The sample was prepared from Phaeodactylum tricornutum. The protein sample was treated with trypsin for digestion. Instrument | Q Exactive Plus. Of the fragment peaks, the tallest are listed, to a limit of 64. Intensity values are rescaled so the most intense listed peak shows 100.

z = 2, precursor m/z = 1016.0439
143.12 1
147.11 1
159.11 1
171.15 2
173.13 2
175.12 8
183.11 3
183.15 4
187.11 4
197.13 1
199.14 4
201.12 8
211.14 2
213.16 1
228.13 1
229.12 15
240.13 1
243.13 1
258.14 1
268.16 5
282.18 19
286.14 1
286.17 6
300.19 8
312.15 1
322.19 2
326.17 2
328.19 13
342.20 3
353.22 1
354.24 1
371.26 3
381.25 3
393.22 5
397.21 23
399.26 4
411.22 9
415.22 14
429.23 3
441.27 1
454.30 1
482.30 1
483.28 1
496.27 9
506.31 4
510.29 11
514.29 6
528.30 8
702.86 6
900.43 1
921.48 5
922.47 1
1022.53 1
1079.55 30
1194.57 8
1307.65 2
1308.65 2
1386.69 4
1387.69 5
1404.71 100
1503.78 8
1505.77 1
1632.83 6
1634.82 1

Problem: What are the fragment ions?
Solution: 159.11 internal SV-CO; 171.15 internal VV-CO; 173.13 a2; 175.12 y1; 183.11 b2-H2O; 183.15 internal PL-CO; 187.11 internal SV; 197.13 internal VP; 199.14 internal VV; 201.12 b2; 211.14 internal PL; 229.12 internal VE; 243.13 internal EI; 268.16 internal SVV-H2O; 282.18 b3-H2O; 286.17 internal SVV; 300.19 b3; 322.19 y2; 326.17 internal EVP; 328.19 internal VVE; 371.26 a4; 381.25 b4-H2O; 399.26 b4; 415.22 internal SVVE; 506.31 y4; 510.29 b5-H2O; 528.30 b5; 702.86 y13^2+; 921.48 y8; 1022.53 y9; 1079.55 y10; 1194.57 y11; 1307.65 y12; 1308.65 y12 isotope; 1386.69 y13-H2O; 1387.69 y13-NH3; 1404.71 y13; 1503.78 y14; 1632.83 y15

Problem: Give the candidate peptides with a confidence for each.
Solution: ISVVEVPLDGTGTQEIAFR
Assignment confidence: firm, 99%
Other candidates: none found

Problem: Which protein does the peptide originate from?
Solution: Choline transporter-like protein (PTTT1_LOCUS11926, A0A8J9X4M3), residues 381 to 399.

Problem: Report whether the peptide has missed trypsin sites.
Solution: Missed sites: 0.